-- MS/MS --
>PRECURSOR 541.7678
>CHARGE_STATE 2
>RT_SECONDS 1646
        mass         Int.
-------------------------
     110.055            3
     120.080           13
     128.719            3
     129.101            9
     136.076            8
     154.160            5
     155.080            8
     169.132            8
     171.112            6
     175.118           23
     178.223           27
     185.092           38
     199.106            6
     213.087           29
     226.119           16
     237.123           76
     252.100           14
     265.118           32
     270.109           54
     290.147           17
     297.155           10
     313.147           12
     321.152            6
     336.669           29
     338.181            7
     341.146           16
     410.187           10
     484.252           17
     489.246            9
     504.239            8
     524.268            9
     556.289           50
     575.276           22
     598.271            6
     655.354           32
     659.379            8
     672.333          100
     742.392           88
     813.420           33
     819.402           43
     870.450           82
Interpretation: DPGASVAFYR - 0.99
Modifications: none | Monoisotopic mass: 1081.5193 Da | Backbone bonds with an ion: 8 of 9 | Measured neutral mass: 1081.521 Da | Order not fixed by the main ion series: A7-F8
Fragment assignments:
* 742.392 = y6
* 870.450 = y8
* 270.109 = b3
* 556.289 = y4
* 185.092 = a2
* 813.420 = y7
* 655.354 = y5
* 213.087 = b2
* 175.118 = y1
* 484.252 = y9^2
* 226.119 = int(PGA)
* 341.146 = b4
* 252.100 = b3-H2O
* 120.080 = imm F
* 313.147 = a4
* 155.080 = int(PG)
* 136.076 = imm Y
* 338.181 = y2
* 171.112 = int(VA)
* 321.152 = y2-NH3

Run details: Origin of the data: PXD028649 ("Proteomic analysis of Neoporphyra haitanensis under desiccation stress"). Derived from Pyropia haitanensis. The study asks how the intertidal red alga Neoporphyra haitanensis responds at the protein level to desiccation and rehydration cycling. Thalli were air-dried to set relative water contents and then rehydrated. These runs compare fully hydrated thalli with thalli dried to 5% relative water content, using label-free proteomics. Cleaved with trypsin. The mass spectrometer used was Orbitrap Fusion Lumos, with HCD as the fragmentation method.